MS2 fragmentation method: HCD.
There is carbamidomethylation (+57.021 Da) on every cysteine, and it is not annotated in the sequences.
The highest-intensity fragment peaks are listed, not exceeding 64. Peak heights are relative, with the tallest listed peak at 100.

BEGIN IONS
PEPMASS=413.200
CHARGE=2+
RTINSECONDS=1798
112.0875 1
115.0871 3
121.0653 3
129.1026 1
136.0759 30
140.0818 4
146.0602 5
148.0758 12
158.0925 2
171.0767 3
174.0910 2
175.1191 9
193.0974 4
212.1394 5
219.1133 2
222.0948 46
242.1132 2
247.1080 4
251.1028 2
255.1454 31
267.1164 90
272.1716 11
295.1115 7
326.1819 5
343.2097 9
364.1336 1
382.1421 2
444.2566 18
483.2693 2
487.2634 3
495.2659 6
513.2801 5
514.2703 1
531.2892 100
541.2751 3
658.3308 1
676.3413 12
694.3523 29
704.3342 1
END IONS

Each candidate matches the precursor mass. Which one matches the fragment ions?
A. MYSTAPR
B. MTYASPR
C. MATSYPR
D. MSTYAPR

Option A: MYSTAPR. b and y ions with a match: 8 for A, 3 for B, 3 for C and 4 for D.

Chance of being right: 0.99
Fragment annotation: 531.2892 [y5], 267.1164 [a2], 255.1454 [y2-NH3], 136.0759 [Y immonium], 694.3523 [y6], 444.2566 [y4], 676.3413 [y6-H2O], 272.1716 [y2], 175.1191 [y1], 343.2097 [y3], 295.1115 [b2], 513.2801 [y5-H2O], 326.1819 [y3-NH3], 382.1421 [b3], 158.0925 [y1-NH3], 251.1028 [internal YS], 364.1336 [b3-H2O], 112.0875 [R-NH3 immonium]